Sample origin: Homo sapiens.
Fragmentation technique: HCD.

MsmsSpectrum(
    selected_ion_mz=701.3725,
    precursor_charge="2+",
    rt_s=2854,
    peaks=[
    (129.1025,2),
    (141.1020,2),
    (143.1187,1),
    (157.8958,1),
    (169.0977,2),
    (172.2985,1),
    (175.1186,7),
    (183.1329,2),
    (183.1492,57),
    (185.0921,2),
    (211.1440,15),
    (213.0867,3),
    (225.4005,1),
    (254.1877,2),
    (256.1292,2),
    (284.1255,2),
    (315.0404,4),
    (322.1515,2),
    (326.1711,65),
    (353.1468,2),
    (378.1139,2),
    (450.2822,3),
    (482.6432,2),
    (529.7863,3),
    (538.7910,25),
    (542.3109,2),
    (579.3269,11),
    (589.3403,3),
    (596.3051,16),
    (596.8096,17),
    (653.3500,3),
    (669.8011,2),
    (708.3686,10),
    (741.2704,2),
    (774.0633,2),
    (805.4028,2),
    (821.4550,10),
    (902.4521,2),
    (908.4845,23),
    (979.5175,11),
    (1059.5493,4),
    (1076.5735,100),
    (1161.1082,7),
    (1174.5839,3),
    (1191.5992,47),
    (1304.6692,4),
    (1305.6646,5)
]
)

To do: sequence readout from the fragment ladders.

The precursor has m/z 701.3725 and charge 2+, which gives a neutral mass of 1400.730 Da.

With water plus a proton (19.018) as the starting point, the y ladder from the C-terminus reads:
y1 175.1186: +156.1008 = R
y3 450.2822: +275.1636 = maybe F + K; order not shown
y4 579.3269: +129.0447 = E
y5 708.3686: +129.0417 = E
y6 821.4550: +113.0864 = L/I
y7 908.4845: +87.0295 = S
y8 979.5175: +71.0330 = A
y9 1076.5735: +97.0560 = P
y10 1191.5992: +115.0257 = D
Delta mass, final y ion to intact peptide (MH+): 210.14 = maybe L/I + P; order not shown

b series | from N-terminus | start H+ (1.007):
b2 211.1440: +210.1367 = maybe L/I + P; order not shown
b3 326.1711: +115.0271 = D

Partial sequence: [210.1367 Da]DPASLEE[275.1636 Da]R. L = Leu or Ile.

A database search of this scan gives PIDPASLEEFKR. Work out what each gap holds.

PI accounts for the 210.1367 gap (calc. 210.137).
FK accounts for the 275.1636 gap (calc. 275.163).
Peptide mass: 1400.730 Da (calculated).

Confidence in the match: secure
Assignments: y1 +R (175.12), y3 +FK (450.28), y4 +E (579.33), y5 +E (708.37), y6 +L (821.46), y7 +S (908.48), y8 +A (979.52), y9 +P (1076.57), y9++ (538.79), y10 +D (1191.60), y10++ (596.31), b2 +PI (211.14), b3 +D (326.17), y9-NH3 (1059.55), y9-H2O++ (529.79), y10-NH3 (1174.58), b8-H2O (805.40), a2 (183.15), int. PA-CO (141.10), int. PA (169.10), int. DP-CO (185.09), int. DP (213.09), int. PAS (256.13), int. DPA (284.13), y10++ isotope (596.81)